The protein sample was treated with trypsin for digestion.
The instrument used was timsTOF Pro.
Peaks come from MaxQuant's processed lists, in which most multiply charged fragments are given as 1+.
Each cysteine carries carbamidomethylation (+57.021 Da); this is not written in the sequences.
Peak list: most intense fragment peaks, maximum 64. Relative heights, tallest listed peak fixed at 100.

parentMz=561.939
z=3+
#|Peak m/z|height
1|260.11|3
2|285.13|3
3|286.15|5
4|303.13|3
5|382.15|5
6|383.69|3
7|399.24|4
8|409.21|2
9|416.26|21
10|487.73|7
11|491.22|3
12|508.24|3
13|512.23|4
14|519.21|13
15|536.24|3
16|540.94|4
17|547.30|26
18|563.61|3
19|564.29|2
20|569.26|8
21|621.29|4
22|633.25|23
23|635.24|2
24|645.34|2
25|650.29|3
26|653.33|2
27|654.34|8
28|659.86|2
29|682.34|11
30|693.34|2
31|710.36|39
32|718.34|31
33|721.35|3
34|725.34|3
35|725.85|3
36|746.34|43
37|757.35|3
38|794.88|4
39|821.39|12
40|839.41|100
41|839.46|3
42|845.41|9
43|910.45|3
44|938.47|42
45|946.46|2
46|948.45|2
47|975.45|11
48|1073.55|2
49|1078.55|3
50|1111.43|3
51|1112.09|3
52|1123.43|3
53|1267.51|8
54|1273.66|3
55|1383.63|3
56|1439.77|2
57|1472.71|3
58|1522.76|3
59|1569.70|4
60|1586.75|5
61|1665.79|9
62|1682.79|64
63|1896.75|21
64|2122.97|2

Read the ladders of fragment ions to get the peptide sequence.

The neutral mass calculated from the precursor m/z 561.939 and charge 3+ is 1682.795 Da.

Start at 19.018 (water plus a proton) and follow the y series from the C-terminus:
y ion 416.26: +397.24 = residues not identified by this step
y ion 547.30: +131.04 = M
y ion 710.36: +163.06 = Y
y ion 839.41: +129.05 = E
y ion 938.47: +99.06 = V
y ion 1586.75: +648.28 = residues not identified by this step
MH+ exceeds the last y ion by 97.05, corresponding to P

The b ladder begins at 1.007 (a proton) and is read from the N-terminus:
b ion 382.15: +381.14 = residues not identified by this step
b ion 519.21: +137.06 = H
b ion 633.25: +114.04 = N
b ion 746.34: +113.09 = L/I
b ion 845.41: +99.07 = V

Between the cleavages of b 382.15 and y 1586.75, by the precursor mass: 284.09 = possibly H + M(+15.99) (order not shown)

Together the steps give P[284.09]HNLVEYM[397.24], with each open stretch written as its mass. I and L are not distinguished.

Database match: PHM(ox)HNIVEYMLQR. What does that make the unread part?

284.09: HM(ox), 284.094 by calculation
397.24: LQR, 397.244 by calculation
Calculated mass 1682.802 Da; observed 1682.795 Da.

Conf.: confident
Ions assigned:
- y6+, 839.41
- b6+, 746.34
- y7+, 938.47
- y5+, 710.36
- a6+, 718.34
- y4+, 547.30
- b5+, 633.25
- y3+, 416.26
- b4+, 519.21
- y6-H2O+, 821.39
- b6-CH4SO+, 682.34
- b7+, 845.41
- b9++, 569.26
- b8++, 487.73
- y12+, 1586.75
- y2-NH3+, 286.15
- b3+, 382.15
- int. M(ox)HNI, 512.23
- y3-NH3+, 399.24
- y11++ isotope, 725.85
- b8-CH4SO+, 910.45
- y11++, 725.34
- b4++, 260.11
- a4+, 491.22
- y5-NH3+, 693.34